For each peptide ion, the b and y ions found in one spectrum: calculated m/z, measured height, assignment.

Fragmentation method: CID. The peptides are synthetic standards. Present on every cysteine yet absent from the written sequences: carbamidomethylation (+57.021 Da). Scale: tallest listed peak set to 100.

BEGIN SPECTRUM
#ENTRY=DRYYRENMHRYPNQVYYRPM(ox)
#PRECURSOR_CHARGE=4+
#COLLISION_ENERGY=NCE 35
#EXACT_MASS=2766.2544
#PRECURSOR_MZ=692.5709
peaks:
252.126;1 <b5(3+)>
263.106;14 <y2>
272.135;5 <b2>
295.140;1 <b6(3+)>
333.154;1 <b7(3+)>
373.171;3 <y5(2+)>
377.685;9 <b5(2+)>
419.207;5 <y3>
422.521;2 <b9(3+)>
422.705;2 <y6(2+)>
435.199;3 <b3>
442.206;6 <b6(2+)>
474.555;8 <b10(3+)>
499.228;12 <b7(2+)>
501.578;2 <y11(3+)>
528.909;9 <b11(3+)>
543.755;2 <y8(2+)>
547.265;5 <y12(3+)>
561.260;11 <b12(3+)>
564.748;10 <b8(2+)>
582.270;27 <y4>
592.282;10 <y9(2+)>
598.262;31 <b4>
599.274;34 <b13(3+)>
633.278;27 <b9(2+)>
673.814;23 <y10(2+)>
711.328;5 <b10(2+)>
724.007;7 <y16(3+)>
729.338;31 <b16(3+)>
745.334;80 <y5>
751.864;11 <y11(2+)>
754.363;2 <b5>
778.362;19 <y17(3+)>
783.692;14 <b17(3+)>
820.394;37 <y12(2+)>
832.716;64 <y18(3+)>
835.726;15 <b18(3+)>
841.386;6 <b12(2+)>
844.402;100 <y6>
883.406;7 <b6>
884.750;2 <y19(3+)>
885.914;7 <y13(2+)>
898.408;4 <b13(2+)>
942.935;6 <y14(2+)>
962.437;1 <b14(2+)>
972.461;7 <y7>
997.449;3 <b7>
1007.457;10 <y15(2+)>
1085.507;3 <y16(2+)>
1086.504;1 <y8>
1093.503;2 <b16(2+)>
1128.489;1 <b8>
1175.035;3 <b17(2+)>
1183.556;4 <y9>
1248.570;1 <y18(2+)>
1301.611;1 <b19(2+)>
1346.620;1 <y10>
END SPECTRUM

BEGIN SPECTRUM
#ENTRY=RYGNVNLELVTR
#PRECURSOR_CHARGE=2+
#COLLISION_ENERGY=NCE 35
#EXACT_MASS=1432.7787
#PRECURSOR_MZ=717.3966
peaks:
276.167;6 <y2>
320.172;3 <b2>
375.235;5 <y3>
377.193;3 <b3>
409.219;5 <b7(2+)>
472.282;3 <y8(2+)>
473.741;4 <b8(2+)>
488.319;64 <y4>
491.236;8 <b4>
529.304;2 <y9(2+)>
530.283;4 <b9(2+)>
557.814;2 <y10(2+)>
579.817;3 <b10(2+)>
590.305;9 <b5>
617.362;11 <y5>
630.341;8 <b11(2+)>
639.346;4 <y11(2+)>
704.347;22 <b6>
730.446;11 <y6>
817.432;17 <b7>
844.489;19 <y7>
943.557;12 <y8>
946.474;100 <b8>
1057.600;4 <y9>
1059.558;39 <b9>
1114.621;28 <y10>
1158.627;32 <b10>
1259.674;29 <b11>
1277.685;38 <y11>
END SPECTRUM

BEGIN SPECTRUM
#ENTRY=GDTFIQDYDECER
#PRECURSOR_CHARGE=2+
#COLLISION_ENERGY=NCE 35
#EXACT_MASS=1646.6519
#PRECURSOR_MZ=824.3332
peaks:
274.103;3 <b3>
304.162;2 <y2>
421.172;8 <b4>
436.166;1 <y6(2+)>
464.192;14 <y3>
493.680;1 <y7(2+)>
534.256;32 <b5>
557.709;1 <y8(2+)>
593.235;14 <y4>
614.251;3 <y9(2+)>
662.314;16 <b6>
687.785;12 <y10(2+)>
708.262;31 <y5>
738.309;14 <y11(2+)>
777.341;12 <b7>
795.822;4 <y12(2+)>
871.325;25 <y6>
940.405;14 <b8>
986.352;62 <y7>
1055.432;8 <b9>
1114.411;100 <y8>
1184.474;9 <b10>
1227.495;28 <y9>
1344.505;3 <b11>
1374.563;4 <y10>
1473.547;6 <b12>
1475.611;1 <y11>
END SPECTRUM

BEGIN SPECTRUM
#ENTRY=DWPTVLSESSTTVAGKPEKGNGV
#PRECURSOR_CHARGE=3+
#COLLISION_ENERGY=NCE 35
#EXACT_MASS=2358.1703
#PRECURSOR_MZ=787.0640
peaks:
289.151;1 <y3>
302.114;6 <b2>
302.158;6 <y6(2+)>
346.172;1 <y4>
399.166;1 <b3>
443.243;1 <y9(2+)>
474.267;1 <y5>
478.762;1 <y10(2+)>
500.214;1 <b4>
528.296;1 <y11(2+)>
599.282;4 <b5>
603.310;1 <y6>
629.344;1 <y13(2+)>
672.859;6 <y14(2+)>
700.362;3 <y7>
712.366;7 <b6>
716.376;6 <y15(2+)>
799.398;1 <b7>
824.413;18 <y17(2+)>
828.457;1 <y8>
830.415;1 <b16(2+)>
880.955;31 <y18(2+)>
885.479;2 <y9>
928.441;1 <b8>
930.489;5 <y19(2+)>
943.463;2 <b18(2+)>
956.516;2 <y10>
981.013;4 <y20(2+)>
1007.510;2 <b19(2+)>
1015.473;2 <b9>
1029.539;100 <y21(2+)>
1055.584;1 <y11>
1102.505;1 <b10>
1121.553;1 <b22(2+)>
1122.579;1 <y22(2+)>
1156.632;1 <y12>
1203.553;1 <b11>
1257.680;1 <y13>
1304.600;1 <b12>
1344.712;1 <y14>
1431.744;1 <y15>
1474.706;1 <b14>
1531.728;1 <b15>
1659.822;1 <b16>
END SPECTRUM

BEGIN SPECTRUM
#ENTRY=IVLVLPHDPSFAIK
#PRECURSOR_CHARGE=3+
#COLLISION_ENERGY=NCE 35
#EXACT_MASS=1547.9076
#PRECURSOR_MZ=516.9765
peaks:
147.113;1 <y1>
166.121;1 <y3(2+)>
213.160;31 <b2>
239.655;1 <y4(2+)>
260.197;1 <y2>
283.171;1 <y5(2+)>
326.244;6 <b3>
331.234;1 <y3>
331.697;1 <y6(2+)>
386.758;1 <b7(2+)>
389.211;1 <y7(2+)>
425.312;3 <b4>
444.271;1 <b8(2+)>
478.302;1 <y4>
536.313;1 <b10(2+)>
538.396;1 <b5>
565.334;1 <y5>
609.848;1 <b11(2+)>
612.343;18 <y11(2+)>
635.449;1 <b6>
645.366;1 <b12(2+)>
662.387;4 <y6>
668.885;100 <y12(2+)>
701.908;1 <b13(2+)>
718.419;27 <y13(2+)>
772.508;1 <b7>
777.414;1 <y7>
887.535;1 <b8>
914.473;1 <y8>
984.588;1 <b9>
1011.526;3 <y9>
1071.620;1 <b10>
1124.610;1 <y10>
1218.688;1 <b11>
1223.678;1 <y11>
1289.725;1 <b12>
END SPECTRUM

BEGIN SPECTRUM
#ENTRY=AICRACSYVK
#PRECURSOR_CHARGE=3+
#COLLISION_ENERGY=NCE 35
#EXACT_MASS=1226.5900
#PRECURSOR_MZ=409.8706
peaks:
147.113;5 <y1>
185.128;100 <b2>
205.126;1 <y3(2+)>
246.181;3 <y2>
248.642;1 <y4(2+)>
251.134;6 <b4(2+)>
286.652;7 <b5(2+)>
328.657;3 <y5(2+)>
345.159;10 <b3>
366.668;12 <b6(2+)>
410.184;1 <b7(2+)>
442.226;51 <y7(2+)>
491.715;2 <b8(2+)>
496.277;15 <y4>
501.260;2 <b4>
541.250;3 <b9(2+)>
572.297;2 <b5>
578.784;54 <y9(2+)>
656.307;8 <y5>
727.344;4 <y6>
732.328;1 <b6>
819.360;1 <b7>
982.423;1 <b8>
END SPECTRUM

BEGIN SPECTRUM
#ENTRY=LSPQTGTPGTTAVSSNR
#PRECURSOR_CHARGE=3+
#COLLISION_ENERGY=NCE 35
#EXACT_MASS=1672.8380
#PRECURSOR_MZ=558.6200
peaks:
175.119;6 <y1>
201.123;50 <b2>
232.117;3 <y4(2+)>
281.651;10 <y5(2+)>
289.162;13 <y2>
298.176;4 <b3>
317.169;4 <y6(2+)>
367.693;11 <y7(2+)>
376.194;31 <y3>
418.217;3 <y8(2+)>
426.235;23 <b4>
446.728;5 <y9(2+)>
463.226;100 <y4>
495.254;45 <y10(2+)>
527.282;59 <b5>
562.294;34 <y5>
574.289;10 <y12(2+)>
584.304;20 <b6>
624.813;14 <y13(2+)>
633.331;25 <y6>
685.352;68 <b7>
688.842;4 <y14(2+)>
734.379;9 <y7>
737.368;81 <y15(2+)>
782.404;3 <b8>
839.426;2 <b9>
892.448;2 <y9>
989.501;2 <y10>
1041.521;2 <b11>
1090.549;1 <y11>
1112.558;1 <b12>
END SPECTRUM